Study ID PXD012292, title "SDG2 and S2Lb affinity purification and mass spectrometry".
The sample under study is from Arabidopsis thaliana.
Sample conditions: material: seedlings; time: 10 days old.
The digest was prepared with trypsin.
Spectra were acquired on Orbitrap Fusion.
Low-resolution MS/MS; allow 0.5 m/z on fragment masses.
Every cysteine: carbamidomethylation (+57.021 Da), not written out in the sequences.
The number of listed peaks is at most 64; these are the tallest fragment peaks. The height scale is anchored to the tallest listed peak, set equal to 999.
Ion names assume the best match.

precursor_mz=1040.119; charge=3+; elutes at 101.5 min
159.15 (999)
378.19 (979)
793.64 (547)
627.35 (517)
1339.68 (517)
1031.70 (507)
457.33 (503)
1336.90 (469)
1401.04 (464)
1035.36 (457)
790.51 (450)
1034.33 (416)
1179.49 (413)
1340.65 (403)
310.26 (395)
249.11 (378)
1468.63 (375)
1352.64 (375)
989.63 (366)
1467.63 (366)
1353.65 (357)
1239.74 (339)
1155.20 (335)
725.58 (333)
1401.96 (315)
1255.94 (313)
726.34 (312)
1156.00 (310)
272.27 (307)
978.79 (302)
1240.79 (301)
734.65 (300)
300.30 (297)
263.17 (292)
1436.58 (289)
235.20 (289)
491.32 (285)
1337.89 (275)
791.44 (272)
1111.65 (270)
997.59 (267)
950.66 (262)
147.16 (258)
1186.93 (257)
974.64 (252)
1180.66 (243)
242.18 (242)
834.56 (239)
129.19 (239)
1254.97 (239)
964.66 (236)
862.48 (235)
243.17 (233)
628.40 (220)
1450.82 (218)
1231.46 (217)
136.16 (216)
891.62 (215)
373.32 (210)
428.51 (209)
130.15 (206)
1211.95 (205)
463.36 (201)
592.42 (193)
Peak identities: 159.15 [imm W], 378.19 [b3], 627.35 [y5], 1339.68 [y10], 457.33 [y3], 790.51 [y6], 1034.33 [parent-H2O^3], 1179.49 [y9], 1340.65 [y10 13C], 310.26 [y2], 1468.63 [y11 13C], 1352.64 [b11], 1467.63 [y11], 1353.65 [b11 13C], 1239.74 [b10], 1240.79 [b10 13C], 263.17 [b2], 235.20 [a2], 491.32 [b4], 791.44 [y6 13C], 1111.65 [b9], 997.59 [b8], 950.66 [y7], 147.16 [y1], 1180.66 [y9 13C], 834.56 [b7], 129.19 [y1-H2O], 628.40 [y5 13C], 136.16 [imm Y], 463.36 [a4], 592.42 [b5]
Call: DFDITQNYNQLWIQCDNCYGLM[+15.9949]YK - almost certain, 99%
Molecular formula: C137H196N34O44S3
Intensity explained: 53%
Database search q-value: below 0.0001
Taxon: Arabidopsis thaliana
Precursor neutral mass: 3117.335 Da
Order taken from the database: D1-F2, Q6-N7, W12-I13, D16-N17, G20-L21